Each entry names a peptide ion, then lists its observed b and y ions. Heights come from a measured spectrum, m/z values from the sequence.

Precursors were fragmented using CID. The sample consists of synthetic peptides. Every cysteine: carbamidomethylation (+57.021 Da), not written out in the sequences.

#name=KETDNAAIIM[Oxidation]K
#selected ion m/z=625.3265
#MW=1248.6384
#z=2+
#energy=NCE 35
# m/z (Th);intensity;Annotation
258.145;0.20;b2
294.148;0.36;y2
296.180;0.02;y5++
359.193;0.01;b3
365.672;0.01;b7++
388.720;0.03;y7++
407.232;1.00;y3
422.214;0.04;b8++
446.234;0.02;y8++
474.219;0.06;b4
478.756;0.06;b9++
520.316;0.51;y4
552.274;0.10;b10++
588.262;0.50;b5
591.353;0.38;y5
659.299;0.22;b6
662.391;0.49;y6
730.337;0.30;b7
776.433;0.02;y7
843.421;0.96;b8
891.460;0.02;y8
956.505;0.55;b9
1103.540;0.24;b10
1121.551;0.09;y10

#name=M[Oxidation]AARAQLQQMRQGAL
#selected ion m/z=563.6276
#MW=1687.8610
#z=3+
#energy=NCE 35
# m/z (Th);intensity;Annotation
203.139;0.02;y2
219.080;0.02;b2
260.160;0.01;y3
323.160;0.03;b6++
379.703;0.07;b7++
388.219;0.07;y4
402.213;0.03;y7++
443.732;0.18;b8++
446.218;0.01;b4
466.243;0.04;y8++
507.761;0.18;b9++
517.255;0.01;b5
522.785;0.02;y9++
544.320;0.11;y5
573.281;0.04;b10++
645.314;0.06;b6
651.332;0.16;b11++
675.361;0.11;y6
700.383;0.03;y12++
715.361;0.09;b12++
735.902;0.14;y13++
743.872;0.23;b13++
758.398;0.06;b7
771.420;0.07;y14++
779.391;1.00;b14++
803.419;0.15;y7
886.456;0.02;b8
931.478;0.03;y8

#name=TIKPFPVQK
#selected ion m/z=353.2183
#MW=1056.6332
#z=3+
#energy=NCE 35
# m/z (Th);intensity;Annotation
147.113;0.06;y1
187.624;0.03;y3++
215.139;0.15;b2
236.150;0.44;y4++
275.171;0.06;y2
294.181;0.17;b5++
309.684;0.01;y5++
343.234;0.17;b3
374.240;0.18;y3
392.242;0.03;b7++
422.258;1.00;y7++
456.271;0.04;b8++
471.293;0.46;y4
478.800;0.15;y8++
587.355;0.14;b5
715.414;0.06;y6

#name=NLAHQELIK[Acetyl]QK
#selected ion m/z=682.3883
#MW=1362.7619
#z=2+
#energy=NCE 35
# m/z (Th);intensity;Annotation
228.134;0.08;b2
275.171;0.08;y2
282.648;0.07;b5++
299.171;0.16;b3
436.230;0.17;b4
445.277;0.53;y3
460.253;0.02;b8++
464.777;0.01;y7++
533.306;1.00;y8++
545.306;0.04;b9++
558.361;0.25;y4
564.289;0.17;b5
568.825;0.74;y9++
609.336;0.05;b10++
625.367;0.16;y10++
671.445;0.22;y5
693.331;0.12;b6
800.488;0.40;y6
806.416;0.25;b7
919.500;0.50;b8
928.546;0.60;y7
1065.605;0.52;y8
1089.605;0.38;b9
1136.642;0.24;y9
1217.664;0.13;b10

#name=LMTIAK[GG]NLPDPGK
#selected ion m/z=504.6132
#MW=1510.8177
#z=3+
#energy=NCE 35
# m/z (Th);intensity;Annotation
147.113;0.01;y1
204.134;0.02;y2
245.132;0.18;b2
257.137;0.06;y5++
301.187;0.50;y3
313.679;0.03;y6++
346.180;0.07;b3
370.701;0.03;y7++
386.723;0.02;b6++
416.214;0.02;y4
443.744;0.04;b7++
459.264;0.05;b4
491.769;0.46;y8++
513.267;0.78;y5
527.288;0.14;y9++
530.301;0.04;b5
583.830;0.08;y10++
606.326;0.18;b10++
626.351;0.07;y6
634.354;1.00;y11++
654.853;0.03;b11++
699.874;0.12;y12++
740.394;0.04;y7
772.439;0.03;b6
886.482;0.03;b7
982.532;0.01;y8
999.566;0.04;b8

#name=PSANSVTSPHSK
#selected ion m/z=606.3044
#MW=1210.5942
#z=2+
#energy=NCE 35
# m/z (Th);intensity;Annotation
185.092;0.04;b2
234.145;0.09;y2
256.129;0.06;b3
370.172;0.19;b4
371.204;0.13;y3
421.722;0.03;y8++
457.204;0.08;b5
468.257;0.51;y4
478.743;0.03;y9++
489.736;0.08;b10++
514.262;0.16;y10++
533.252;0.12;b11++
555.289;0.38;y5
556.273;0.23;b6
557.778;0.17;y11++
656.336;1.00;y6
657.320;0.34;b7
744.352;0.09;b8
755.405;0.42;y7
841.405;0.03;b9
842.437;0.38;y8
956.480;0.26;y9
978.464;0.19;b10
1027.517;0.27;y10
1065.496;0.06;b11
1114.549;0.09;y11

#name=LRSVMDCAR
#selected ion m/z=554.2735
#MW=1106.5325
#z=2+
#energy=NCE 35
# m/z (Th);intensity;Annotation
175.119;0.07;y1
246.156;0.02;y2
270.192;0.05;b2
351.684;0.01;b6++
357.224;0.03;b3
406.187;0.92;y3
431.699;0.02;b7++
456.293;0.02;b4
467.218;0.01;b8++
497.731;0.05;y8++
521.214;0.40;y4
587.333;0.06;b5
652.254;0.10;y5
702.360;1.00;b6
751.323;0.08;y6
838.355;0.39;y7
862.391;0.06;b7
933.428;0.20;b8

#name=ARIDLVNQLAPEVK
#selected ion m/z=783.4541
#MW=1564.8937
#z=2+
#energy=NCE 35
# m/z (Th);intensity;Annotation
228.146;0.02;b2
246.181;0.09;y2
455.759;0.03;b8++
456.257;0.18;b4
472.277;0.43;y4
512.301;0.02;b9++
543.314;0.11;y5
547.819;0.02;b10++
569.341;0.05;b5
656.398;0.05;y6
660.867;0.03;b12++
668.409;0.11;b6
669.885;0.05;y12++
710.401;0.03;b13++
747.936;0.03;y13++
898.499;0.07;y8
910.510;0.11;b8
997.568;0.05;y9
1023.595;0.24;b9
1094.632;1.00;b10
1110.652;0.14;y10
1225.679;0.01;y11
1320.727;0.22;b12
1338.763;0.03;y12
1419.795;0.09;b13

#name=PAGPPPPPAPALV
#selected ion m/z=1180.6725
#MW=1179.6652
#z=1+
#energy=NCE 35
# m/z (Th);intensity;Annotation
399.260;0.02;y4
420.224;0.03;b5
517.277;0.05;b6
567.350;0.04;y6
614.330;0.13;b7
664.403;0.33;y7
711.382;0.01;b8
761.456;0.69;y8
782.420;0.52;b9
858.508;1.00;y9
879.472;0.02;b10
950.509;0.15;b11
955.561;0.91;y10
1012.583;0.68;y11
1063.594;0.54;b12
1083.620;0.02;y12

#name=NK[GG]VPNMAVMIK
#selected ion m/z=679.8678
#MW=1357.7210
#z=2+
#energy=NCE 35
# m/z (Th);intensity;Annotation
357.188;0.29;b2
391.237;0.06;y3
452.243;0.01;y8++
456.257;0.50;b3
484.753;0.02;b8++
490.306;0.03;y4
501.777;0.01;y9++
550.273;0.02;b9++
561.343;0.03;y5
606.815;0.03;b10++
622.846;0.14;y10++
667.352;0.01;b5
806.426;0.01;y7
869.430;0.01;b7
903.479;1.00;y8
968.498;0.04;b8
1002.547;0.38;y9
1099.539;0.03;b9
1212.623;0.03;b10

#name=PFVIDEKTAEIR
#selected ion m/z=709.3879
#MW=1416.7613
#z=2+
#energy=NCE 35
# m/z (Th);intensity;Annotation
245.128;0.33;b2
288.203;0.42;y2
344.197;0.36;b3
359.216;0.01;y6++
417.246;0.06;y3
423.738;0.04;y7++
457.281;0.08;b4
465.750;0.01;b8++
481.251;0.06;y8++
488.283;0.15;y4
501.269;0.05;b9++
537.793;0.10;y9++
565.790;0.01;b10++
572.308;0.27;b5
587.327;0.66;y10++
589.330;0.44;y5
622.332;0.02;b11++
660.862;0.34;y11++
701.350;0.07;b6
717.425;0.27;y6
829.445;0.13;b7
846.468;0.64;y7
930.493;0.07;b8
961.495;1.00;y8
1001.530;0.06;b9
1074.579;0.75;y9
1130.573;0.42;b10
1173.647;0.28;y10
1243.657;0.09;b11
1320.716;0.03;y11

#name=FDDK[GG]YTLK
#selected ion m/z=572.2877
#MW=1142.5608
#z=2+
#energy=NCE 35
# m/z (Th);intensity;Annotation
260.197;0.15;y2
263.103;0.33;b2
361.245;0.36;y3
378.130;0.19;b3
383.727;0.04;y5++
441.240;0.39;y6++
442.693;0.03;b6++
498.753;0.29;y7++
524.308;0.61;y4
620.267;0.25;b4
766.446;0.41;y5
783.331;0.25;b5
881.473;1.00;y6
884.378;0.17;b6
996.500;0.31;y7
997.463;0.50;b7

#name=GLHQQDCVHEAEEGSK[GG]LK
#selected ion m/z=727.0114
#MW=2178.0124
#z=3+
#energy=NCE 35
# m/z (Th);intensity;Annotation
260.197;0.02;y2
308.172;0.07;b3
436.230;0.05;b4
452.740;0.05;y7++
502.335;0.03;y3
538.241;0.18;b9++
552.780;0.03;y9++
564.289;0.04;b5
589.367;0.05;y4
602.762;0.26;b10++
621.310;0.13;y10++
638.280;0.13;b11++
646.388;0.13;y5
670.844;1.00;y11++
679.316;0.09;b6
702.802;0.15;b12++
750.859;0.16;y12++
767.323;0.11;b13++
775.431;0.10;y6
795.834;0.06;b14++
808.373;0.07;y13++
839.346;0.04;b7
872.402;0.08;y14++
904.473;0.12;y7
936.431;0.14;y15++
938.415;0.12;b8
960.419;0.04;b16++
975.511;0.21;y8
1004.961;0.07;y16++
1016.961;0.13;b17++
1061.503;0.01;y17++
1075.474;0.02;b9
1104.553;0.13;y9
1241.612;0.03;y10